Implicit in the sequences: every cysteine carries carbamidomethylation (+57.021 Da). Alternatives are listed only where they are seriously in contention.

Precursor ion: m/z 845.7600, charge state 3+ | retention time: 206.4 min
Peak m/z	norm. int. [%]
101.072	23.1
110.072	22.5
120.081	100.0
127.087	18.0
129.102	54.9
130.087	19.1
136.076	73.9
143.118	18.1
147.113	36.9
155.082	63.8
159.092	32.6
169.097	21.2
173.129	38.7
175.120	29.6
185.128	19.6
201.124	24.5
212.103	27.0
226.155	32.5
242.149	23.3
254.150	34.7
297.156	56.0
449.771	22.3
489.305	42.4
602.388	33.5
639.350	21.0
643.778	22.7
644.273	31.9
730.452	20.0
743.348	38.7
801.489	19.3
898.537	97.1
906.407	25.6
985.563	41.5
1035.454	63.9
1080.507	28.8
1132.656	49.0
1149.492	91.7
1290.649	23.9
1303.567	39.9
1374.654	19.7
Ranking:
1) DGDRLWYENPGVFSPAQLTQIK isolated at M+1 (90%)
Formula: C115H172N30O35; Monoisotopic mass: 2533.2601 Da; Backbone bonds with an ion: 13 of 21; Order taken from the database: D1-W6, P10-G11, T19-I21
Assigned peaks: 147.113 y1; 489.305 y4; 602.388 y5; 730.452 y6; 801.489 y7; 898.537 y8; 449.771 y8^2+; 985.563 y9; 1132.656 y10; 743.348 b6; 906.407 b7; 1035.454 b8; 1149.492 b9; 1303.567 b11; 129.102 y1-18; 130.087 y1-17; 643.778 b11-17^2+; 127.087 internal-PG-28; 155.082 internal-PG; 169.097 internal-PA; 212.103 internal-NP; 242.149 internal-QL; 254.150 internal-PGV; 297.156 internal-PAQ; 639.350 internal-PAQLTQ; 101.072 Q immonium; 120.081 F immonium; 136.076 Y immonium; 159.092 W immonium

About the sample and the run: Sampled organism(s): Homo sapiens. Experimental condition: strain: HUVEC (primary human umbilical vein endothelial cells); material: endothelial cells; treatment: interleukin 1-beta; extract: nuclear protein fraction; method: label-free DDA, Q Exactive. The protease used was trypsin. Fragmentation: HCD.